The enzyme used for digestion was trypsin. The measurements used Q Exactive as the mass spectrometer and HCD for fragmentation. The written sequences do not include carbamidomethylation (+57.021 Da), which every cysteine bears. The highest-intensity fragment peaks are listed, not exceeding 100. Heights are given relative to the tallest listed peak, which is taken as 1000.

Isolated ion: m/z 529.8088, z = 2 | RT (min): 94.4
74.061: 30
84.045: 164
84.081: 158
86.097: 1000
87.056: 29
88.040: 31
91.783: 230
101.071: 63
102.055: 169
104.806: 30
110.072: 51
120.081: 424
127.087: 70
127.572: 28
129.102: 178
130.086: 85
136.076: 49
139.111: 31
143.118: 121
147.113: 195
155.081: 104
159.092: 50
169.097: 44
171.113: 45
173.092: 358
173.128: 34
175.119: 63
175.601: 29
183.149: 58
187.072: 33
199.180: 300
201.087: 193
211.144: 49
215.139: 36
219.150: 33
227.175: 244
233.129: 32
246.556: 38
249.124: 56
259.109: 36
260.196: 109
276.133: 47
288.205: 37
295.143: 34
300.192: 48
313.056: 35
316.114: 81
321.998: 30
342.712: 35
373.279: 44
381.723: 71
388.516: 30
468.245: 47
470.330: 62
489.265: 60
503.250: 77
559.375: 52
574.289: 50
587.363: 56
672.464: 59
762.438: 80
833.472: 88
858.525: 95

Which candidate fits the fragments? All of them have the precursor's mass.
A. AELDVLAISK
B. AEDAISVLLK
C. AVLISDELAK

AEDAISVLLK, candidate B.

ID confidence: 99%
Identified fragments: 147.113 is y1 +K, 260.196 is y2 +L, 373.279 is y3 +L, 559.375 is y5 +SV, 672.464 is y6 +I, 858.525 is y8 +DA, 201.087 is b2 +AE, 316.114 is b3 +D, 129.102 is y1-H2O, 130.086 is y1-NH3, 173.092 is a2, 300.192 is internal ISV, 84.045 is imm E-H2O, 84.081 is imm K-NH3, 86.097 is imm L/I, 88.040 is imm D, 102.055 is imm E